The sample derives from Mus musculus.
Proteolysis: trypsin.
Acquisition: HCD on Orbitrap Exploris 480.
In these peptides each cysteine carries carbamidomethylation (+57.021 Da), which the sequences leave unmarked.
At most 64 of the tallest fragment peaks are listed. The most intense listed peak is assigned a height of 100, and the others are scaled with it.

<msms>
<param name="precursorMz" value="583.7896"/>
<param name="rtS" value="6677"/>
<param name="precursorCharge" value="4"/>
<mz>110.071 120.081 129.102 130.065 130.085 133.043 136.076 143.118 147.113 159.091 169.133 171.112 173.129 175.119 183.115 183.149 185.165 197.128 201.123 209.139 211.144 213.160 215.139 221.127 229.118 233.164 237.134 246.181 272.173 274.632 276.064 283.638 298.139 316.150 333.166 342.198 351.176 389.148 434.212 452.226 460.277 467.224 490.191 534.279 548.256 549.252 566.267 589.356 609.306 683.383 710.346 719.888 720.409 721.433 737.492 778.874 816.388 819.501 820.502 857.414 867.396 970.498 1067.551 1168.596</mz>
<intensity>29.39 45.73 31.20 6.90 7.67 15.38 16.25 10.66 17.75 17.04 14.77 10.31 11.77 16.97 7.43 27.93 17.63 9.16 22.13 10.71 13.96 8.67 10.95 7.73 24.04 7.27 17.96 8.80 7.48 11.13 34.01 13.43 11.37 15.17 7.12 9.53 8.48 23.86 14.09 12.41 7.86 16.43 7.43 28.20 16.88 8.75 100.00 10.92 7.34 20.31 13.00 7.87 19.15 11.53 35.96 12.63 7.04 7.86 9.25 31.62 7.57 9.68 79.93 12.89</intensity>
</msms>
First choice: HVNTNPLCDLTPIFKDYER - firm
Chemical formula: C103H158N28O32S
Precursor error: -1.1 ppm
Matched intensity: 64%
Backbone bonds with an ion: 12 of 18
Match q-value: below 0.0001
Protein: Nuclear pore complex protein Nup50 (Nup50, Q9JIH2)
Location: 173-191
Species: Mus musculus
Peak assignments: 110.071 is imm. H, 120.081 is imm. F, 133.043 is imm. C(cam), 136.076 is imm. Y, 175.119 is y1, 183.149 is int(PL-CO), 197.128 is int(LT-H2O), 201.123 is int(DL-CO), 209.139 is a2, 211.144 is int(PL), 215.139 is int(LT), 229.118 is int(DL), 237.134 is b2, 274.632 is b5-H2O^2, 276.064 is int(CD), 283.638 is b5^2, 333.166 is b3-H2O, 351.176 is b3, 389.148 is int(LCD), 434.212 is b4-H2O, 452.226 is b4, 467.224 is y3, 534.279 is y8^2, 548.256 is b5-H2O, 566.267 is b5, 710.346 is y5, 778.874 is y12^2, 857.414 is y6, 970.498 is y7, 1067.551 is y8, 1168.596 is y9